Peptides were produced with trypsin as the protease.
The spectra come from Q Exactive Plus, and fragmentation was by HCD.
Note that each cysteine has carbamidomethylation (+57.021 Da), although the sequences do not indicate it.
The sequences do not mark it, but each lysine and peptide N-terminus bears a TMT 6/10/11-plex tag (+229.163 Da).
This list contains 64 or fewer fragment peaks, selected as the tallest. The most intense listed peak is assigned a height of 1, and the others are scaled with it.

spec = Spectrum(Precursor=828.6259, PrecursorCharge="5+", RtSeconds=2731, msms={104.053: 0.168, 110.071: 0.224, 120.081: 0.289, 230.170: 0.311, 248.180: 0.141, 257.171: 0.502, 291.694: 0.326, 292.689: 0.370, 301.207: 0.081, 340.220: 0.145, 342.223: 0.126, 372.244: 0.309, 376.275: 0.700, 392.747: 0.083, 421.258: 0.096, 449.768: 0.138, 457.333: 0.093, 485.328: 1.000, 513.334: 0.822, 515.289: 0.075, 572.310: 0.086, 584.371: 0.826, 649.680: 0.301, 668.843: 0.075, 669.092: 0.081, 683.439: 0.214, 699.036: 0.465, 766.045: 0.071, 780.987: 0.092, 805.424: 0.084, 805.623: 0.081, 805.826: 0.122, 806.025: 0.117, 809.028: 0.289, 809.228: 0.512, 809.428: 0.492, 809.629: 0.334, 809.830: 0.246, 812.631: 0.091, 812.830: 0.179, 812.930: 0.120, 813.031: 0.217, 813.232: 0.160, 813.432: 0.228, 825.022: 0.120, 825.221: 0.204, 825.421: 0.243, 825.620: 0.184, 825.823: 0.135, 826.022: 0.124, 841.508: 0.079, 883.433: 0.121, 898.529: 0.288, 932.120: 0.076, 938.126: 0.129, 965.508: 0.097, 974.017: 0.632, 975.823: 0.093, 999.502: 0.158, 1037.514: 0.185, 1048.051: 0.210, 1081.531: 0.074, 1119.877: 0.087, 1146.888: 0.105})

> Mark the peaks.
y1 +K (376.275), y2 +H (513.334), y2(2+) (257.171), y3 +A (584.371), y3(2+) (292.689), y4 +V (683.439), y4(2+) (342.223), y5(2+) +T (392.747), y6 +G (841.508), y6(2+) (421.258), y7 +G (898.529), y7(2+) (449.768), y8(2+) +M (515.289), y9(2+) +N (572.310), y19(2+) (1048.051), y19(3+) (699.036), b1 +A (301.207), b2 +A (372.244), b3 +I (485.328), b13(2+) (812.930), b19(3+) (766.045), b24(3+) (938.126), b25(3+) +L (975.823), b26(3+) +A (999.502), b27(3+) +N (1037.514), b16-98(2+) (974.017), a3 (457.333), p-98(5+) (809.028), p-18(5+) (825.022), p-17(5+) (825.221), imm(M) (104.053), imm(H) (110.071), imm(F) (120.081), whole tag (230.170), p-98(5+) iso1 (809.228), p-98(5+) iso2 (809.428), p-98(5+) iso3 (809.629), b13(2+) iso1 (813.432), p-17(5+) iso1 (825.421), p-17(5+) iso2 (825.620), p-17(5+) iso3 (825.823)

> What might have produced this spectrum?
AAIPPPVFEDSDRPRS[Phospho]PPGPANSFLANMGGTVAHK
Estimated probability: 95%
Other possibilities: none found

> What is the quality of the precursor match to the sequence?
Error in ppm: +1.6 (calculated m/z 828.6246).

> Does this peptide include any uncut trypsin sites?
Missed sites: 1, after R15.

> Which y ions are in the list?
y1, y2, y3, y4, y5, y6, y7, y8, y9 and y19.

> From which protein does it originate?
Splicing factor 45 (rbm17, A0A8M2BC07), residues 208 to 242.